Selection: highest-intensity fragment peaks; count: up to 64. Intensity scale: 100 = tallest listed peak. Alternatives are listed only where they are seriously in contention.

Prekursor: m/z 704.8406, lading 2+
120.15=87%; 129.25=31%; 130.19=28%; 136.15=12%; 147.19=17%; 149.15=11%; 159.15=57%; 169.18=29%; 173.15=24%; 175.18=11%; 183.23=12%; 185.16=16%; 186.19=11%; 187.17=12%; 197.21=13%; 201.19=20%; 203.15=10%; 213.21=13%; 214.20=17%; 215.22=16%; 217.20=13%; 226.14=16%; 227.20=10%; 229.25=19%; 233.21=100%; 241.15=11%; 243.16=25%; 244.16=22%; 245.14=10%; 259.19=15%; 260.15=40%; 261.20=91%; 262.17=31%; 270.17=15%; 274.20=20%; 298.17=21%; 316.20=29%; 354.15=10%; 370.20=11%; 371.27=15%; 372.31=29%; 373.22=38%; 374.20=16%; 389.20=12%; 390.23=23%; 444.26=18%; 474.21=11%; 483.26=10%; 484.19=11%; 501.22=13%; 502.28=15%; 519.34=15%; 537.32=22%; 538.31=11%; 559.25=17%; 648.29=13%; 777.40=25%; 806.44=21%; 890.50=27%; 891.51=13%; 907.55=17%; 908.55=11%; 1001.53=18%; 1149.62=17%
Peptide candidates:
- ISDWTTPAFQDK (prob. 99%)
Modified residues: none
Monoisotopic mass: 1407.6670 Da
Precursor mass error: -0.3 ppm
Bond coverage: 8 of 11
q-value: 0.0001
Measured neutral mass: 1407.667 Da
Stretches of unproven order: T6-A8, Q10-D11
Peak labels: 120.15 is immonium F, 159.15 is immonium W, 373.22 is y3-NH3, 129.25 is y1-H2O, 316.20 is b3, 890.50 is y8-NH3, 173.15 is a2, 390.23 is y3, 537.32 is y4, 298.17 is b3-H2O, 806.44 is y7, 201.19 is b2, 1001.53 is b9-H2O, 907.55 is y8, 147.19 is y1, 519.34 is y4-H2O, 502.28 is b4, 891.51 is y8-NH3 13C, 648.29 is y11^2, 183.23 is b2-H2O, 474.21 is a4, 908.55 is y8 13C, 484.19 is b4-H2O

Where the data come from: The sample analysed here came from Apis mellifera. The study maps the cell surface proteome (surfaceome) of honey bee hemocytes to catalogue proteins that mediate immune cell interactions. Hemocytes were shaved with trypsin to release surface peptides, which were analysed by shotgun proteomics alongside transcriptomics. Conditions of this sample: material: hemocytes; extract: cell-surface tryptic shaving peptides. The proteins had been digested by trypsin. Acquisition details: instrument Orbitrap Exploris 240, fragmentation HCD. Fragment tolerance: 0.5 m/z.